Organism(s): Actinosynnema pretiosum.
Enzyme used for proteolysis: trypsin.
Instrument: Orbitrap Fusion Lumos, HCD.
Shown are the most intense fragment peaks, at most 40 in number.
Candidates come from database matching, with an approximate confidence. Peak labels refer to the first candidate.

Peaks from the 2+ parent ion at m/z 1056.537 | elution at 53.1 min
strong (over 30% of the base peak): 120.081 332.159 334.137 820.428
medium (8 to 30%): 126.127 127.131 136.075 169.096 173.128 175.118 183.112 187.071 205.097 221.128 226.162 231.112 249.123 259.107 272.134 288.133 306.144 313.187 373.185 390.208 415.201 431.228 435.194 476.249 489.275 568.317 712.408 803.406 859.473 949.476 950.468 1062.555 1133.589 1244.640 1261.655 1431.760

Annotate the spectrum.
175.118 -> y1, 390.208 -> y3, 489.275 -> y4, 820.428 -> y7, 949.476 -> y8, 1062.555 -> y9, 1133.589 -> y10, 1261.655 -> y11, 1431.760 -> y13, 272.134 -> y2-17, 373.185 -> y3-17, 803.406 -> y7-17, 1244.640 -> y11-17, 183.112 -> b2-18, 173.128 -> a2, 169.096 -> PA internal, 187.071 -> GE internal, 205.097 -> FG internal, 221.128 -> TF-28 internal, 231.112 -> TF-18 internal, 249.123 -> TF internal, 288.133 -> TFG-18 internal, 306.144 -> TFG internal, 313.187 -> IQA internal, 332.159 -> PAY internal, 334.137 -> FGE internal, 431.228 -> PAYV internal, 120.081 -> imm F, 136.075 -> imm Y

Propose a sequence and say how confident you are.
VTFGEFGIQALEPAYVTNR
Posterior probability: 99%

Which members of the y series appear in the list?
y1, y3, y4, y7, y8, y9, y10, y11 and y13.

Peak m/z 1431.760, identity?
The signal at m/z 1431.760 is annotated y13: the last 13 residues (GIQALEPAYVTNR), charge 1+.

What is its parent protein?
Large ribosomal subunit protein uL16 (rplP, A0AA45L2T7), residues 27 to 45.

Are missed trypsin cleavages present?
Count: 0.